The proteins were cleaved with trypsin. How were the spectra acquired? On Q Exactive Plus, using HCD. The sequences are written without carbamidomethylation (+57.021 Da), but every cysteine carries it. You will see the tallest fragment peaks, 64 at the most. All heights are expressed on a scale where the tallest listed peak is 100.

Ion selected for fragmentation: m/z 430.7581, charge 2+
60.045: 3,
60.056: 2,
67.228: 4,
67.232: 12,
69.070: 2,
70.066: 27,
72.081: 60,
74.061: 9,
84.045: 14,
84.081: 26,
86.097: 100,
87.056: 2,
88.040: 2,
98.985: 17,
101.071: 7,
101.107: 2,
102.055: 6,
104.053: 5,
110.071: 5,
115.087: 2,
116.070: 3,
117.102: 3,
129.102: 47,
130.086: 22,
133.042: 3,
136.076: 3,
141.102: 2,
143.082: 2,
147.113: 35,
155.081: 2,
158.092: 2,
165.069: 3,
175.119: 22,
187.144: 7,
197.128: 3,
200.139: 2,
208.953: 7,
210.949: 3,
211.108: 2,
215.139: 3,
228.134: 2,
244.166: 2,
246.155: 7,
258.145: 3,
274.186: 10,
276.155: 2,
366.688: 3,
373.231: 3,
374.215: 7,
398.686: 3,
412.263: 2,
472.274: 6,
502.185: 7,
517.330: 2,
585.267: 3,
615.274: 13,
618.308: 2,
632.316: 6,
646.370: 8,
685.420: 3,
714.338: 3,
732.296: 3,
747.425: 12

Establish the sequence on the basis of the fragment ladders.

The precursor ion (m/z 430.7581, charge 2+) has a neutral mass of 859.502 Da.

y ladder (C-terminus first), start = water + proton (19.018):
y1 147.113: +128.095 = K
y2 276.155: +129.042 = E
y4 517.330: +241.175 = perhaps K + L/I (order unknown)
y5 646.370: +129.040 = E
y6 747.425: +101.055 = T
Whole peptide (MH+) minus the last y ion: 113.08 = L/I

b ions in order from the N-terminus, measured from a proton (1.007):
b2 215.139: +214.132 = perhaps L/I + T (order unknown)
b4 472.274: +257.135 = perhaps A + W, or E + K, or R + T (order unknown)
Delta (MH+ - H2O - last b): 370.22 = residues not identified by this step

From b 472.274, y 517.330 and the neutral mass: 128.09 = K
From b 472.274, y 276.155 and the neutral mass: 113.09 = L/I

The peptide matched here is ITEKLEK; its mass is calculated as 859.501 Da. The ladders do not distinguish L from I.

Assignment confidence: 0.99
Assigned peaks:
86.097 immonium L/I
129.102 y1-H2O+
147.113 y1+
84.081 immonium K-NH3
130.086 y1-NH3+
84.045 immonium E-H2O
747.425 y6+
74.061 immonium T
646.370 y5+
187.144 a2+
374.215 y6++
472.274 b4+
102.055 immonium E
258.145 y2-H2O+
215.139 b2+
197.128 b2-H2O+
517.330 y4+
276.155 y2+
101.107 immonium K